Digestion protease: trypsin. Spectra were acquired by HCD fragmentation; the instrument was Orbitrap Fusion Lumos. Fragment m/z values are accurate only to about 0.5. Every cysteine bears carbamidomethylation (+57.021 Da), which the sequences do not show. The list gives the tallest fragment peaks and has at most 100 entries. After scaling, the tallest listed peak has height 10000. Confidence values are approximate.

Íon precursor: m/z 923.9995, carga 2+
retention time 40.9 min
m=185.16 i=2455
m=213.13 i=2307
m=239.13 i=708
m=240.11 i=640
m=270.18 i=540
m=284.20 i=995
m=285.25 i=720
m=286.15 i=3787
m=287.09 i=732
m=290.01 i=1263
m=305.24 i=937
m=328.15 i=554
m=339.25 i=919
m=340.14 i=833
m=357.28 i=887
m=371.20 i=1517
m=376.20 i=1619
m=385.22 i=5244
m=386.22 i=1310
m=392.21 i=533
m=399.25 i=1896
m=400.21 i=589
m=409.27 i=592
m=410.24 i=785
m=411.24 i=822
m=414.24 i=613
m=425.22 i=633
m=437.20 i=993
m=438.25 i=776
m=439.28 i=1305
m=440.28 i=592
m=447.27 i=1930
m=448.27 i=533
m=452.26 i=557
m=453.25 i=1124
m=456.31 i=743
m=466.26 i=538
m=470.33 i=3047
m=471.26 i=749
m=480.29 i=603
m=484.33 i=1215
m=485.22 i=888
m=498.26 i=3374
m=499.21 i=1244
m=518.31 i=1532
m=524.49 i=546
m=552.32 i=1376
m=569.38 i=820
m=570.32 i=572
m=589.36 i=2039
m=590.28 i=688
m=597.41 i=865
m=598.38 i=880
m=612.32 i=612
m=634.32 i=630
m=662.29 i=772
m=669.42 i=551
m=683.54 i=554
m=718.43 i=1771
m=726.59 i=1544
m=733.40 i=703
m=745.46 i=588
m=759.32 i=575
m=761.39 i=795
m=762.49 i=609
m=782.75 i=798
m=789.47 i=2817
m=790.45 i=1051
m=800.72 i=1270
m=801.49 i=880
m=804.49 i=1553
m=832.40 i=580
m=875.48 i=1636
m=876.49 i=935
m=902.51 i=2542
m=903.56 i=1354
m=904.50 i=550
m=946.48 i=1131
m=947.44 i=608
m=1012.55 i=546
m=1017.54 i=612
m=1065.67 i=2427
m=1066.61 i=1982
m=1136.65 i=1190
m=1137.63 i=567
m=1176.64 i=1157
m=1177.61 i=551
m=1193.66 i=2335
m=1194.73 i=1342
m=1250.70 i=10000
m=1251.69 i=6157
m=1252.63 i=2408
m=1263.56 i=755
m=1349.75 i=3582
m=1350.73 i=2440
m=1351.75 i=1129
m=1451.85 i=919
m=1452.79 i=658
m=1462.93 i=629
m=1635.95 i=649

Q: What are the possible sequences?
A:
  VLGDLVGGAYLAEAAAAASK, probability 99%

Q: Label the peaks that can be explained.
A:
1250.70	y14
1251.69	y14 iso1
385.22	b4
1349.75	y15
498.26	b5
470.33	a5
789.47	y9
902.51	y10
185.16	a2
1350.73	y15 iso1
1065.67	y11
1193.66	y13
213.13	b2
589.36	y7
1066.61	y11 iso1
447.27	y5
718.43	y8
376.20	y4
518.31	y6
903.56	y10 iso1
1194.73	y13 iso1
386.22	b4 iso1
499.21	b5 iso1
1136.65	y12
1176.64	y13-17
790.45	y9 iso1
305.24	y3
357.28	a4
597.41	b6
569.38	a6
590.28	y7 iso1
1462.93	y16
480.29	b5-18
1137.63	y12 iso1
683.54	a8
1177.61	y13-17 iso1
270.18	b3
448.27	y5 iso1

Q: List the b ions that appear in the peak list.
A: b2, b3, b4, b5 and b6.

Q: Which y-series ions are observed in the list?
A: y3, y4, y5, y6, y7, y8, y9, y10, y11, y12, y13, y14, y15 and y16.